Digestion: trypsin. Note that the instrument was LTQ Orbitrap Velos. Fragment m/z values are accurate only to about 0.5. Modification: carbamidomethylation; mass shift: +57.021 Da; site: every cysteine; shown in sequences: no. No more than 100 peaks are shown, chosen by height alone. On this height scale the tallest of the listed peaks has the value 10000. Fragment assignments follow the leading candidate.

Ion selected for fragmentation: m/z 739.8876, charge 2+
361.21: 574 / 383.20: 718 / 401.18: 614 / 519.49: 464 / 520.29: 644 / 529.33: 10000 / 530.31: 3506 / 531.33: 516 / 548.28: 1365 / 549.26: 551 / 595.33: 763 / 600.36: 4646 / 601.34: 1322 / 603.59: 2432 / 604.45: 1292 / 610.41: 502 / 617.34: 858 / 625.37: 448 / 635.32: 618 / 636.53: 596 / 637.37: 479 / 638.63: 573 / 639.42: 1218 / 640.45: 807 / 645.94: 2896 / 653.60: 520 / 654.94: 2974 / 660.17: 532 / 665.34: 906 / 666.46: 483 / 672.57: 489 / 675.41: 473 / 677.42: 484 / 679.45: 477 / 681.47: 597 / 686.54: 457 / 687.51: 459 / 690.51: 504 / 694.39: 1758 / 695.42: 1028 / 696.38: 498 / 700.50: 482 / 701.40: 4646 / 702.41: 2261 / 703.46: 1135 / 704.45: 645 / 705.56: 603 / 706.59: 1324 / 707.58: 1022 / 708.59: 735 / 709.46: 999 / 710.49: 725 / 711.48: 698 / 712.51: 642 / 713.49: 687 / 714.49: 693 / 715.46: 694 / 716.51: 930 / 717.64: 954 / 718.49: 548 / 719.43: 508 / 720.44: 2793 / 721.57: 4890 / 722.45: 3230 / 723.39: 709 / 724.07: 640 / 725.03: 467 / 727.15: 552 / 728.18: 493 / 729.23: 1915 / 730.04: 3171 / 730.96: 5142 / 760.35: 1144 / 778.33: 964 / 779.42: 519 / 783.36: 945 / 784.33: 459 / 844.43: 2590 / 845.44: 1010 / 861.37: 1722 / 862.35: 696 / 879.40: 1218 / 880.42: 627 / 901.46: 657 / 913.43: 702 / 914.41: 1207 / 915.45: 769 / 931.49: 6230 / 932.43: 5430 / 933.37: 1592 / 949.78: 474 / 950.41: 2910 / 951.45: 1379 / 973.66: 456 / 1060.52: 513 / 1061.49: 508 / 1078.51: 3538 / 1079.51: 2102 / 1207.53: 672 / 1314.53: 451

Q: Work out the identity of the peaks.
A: 361.21 -> y_3; 383.20 -> b_4-H2O; 401.18 -> b_4; 520.29 -> a_5; 529.33 -> y_5; 530.31 -> y_5 13C; 548.28 -> b_5; 549.26 -> b_5 13C; 600.36 -> y_6; 601.34 -> y_6 13C; 617.34 -> b_6-H2O; 635.32 -> b_6; 645.94 -> y_12-H2O²⁺; 654.94 -> y_12²⁺; 701.40 -> y_7; 702.41 -> y_7 13C; 730.96 -> precursor-H2O²⁺; 760.35 -> b_7-H2O; 778.33 -> b_7; 779.42 -> b_7 13C; 844.43 -> y_8; 845.44 -> y_8 13C; 861.37 -> b_8-H2O; 862.35 -> b_8-H2O 13C; 879.40 -> b_8; 880.42 -> b_8 13C; 913.43 -> y_9-H2O; 931.49 -> y_9; 950.41 -> b_9; 951.45 -> b_9 13C; 1060.52 -> y_10-H2O; 1078.51 -> y_10; 1079.51 -> y_10 13C; 1207.53 -> y_11

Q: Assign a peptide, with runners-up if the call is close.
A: VATEFSE(me)TAPATLK [0.90]

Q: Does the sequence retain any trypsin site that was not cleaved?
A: No.

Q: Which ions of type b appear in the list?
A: b4, b5, b6, b7, b8 and b9.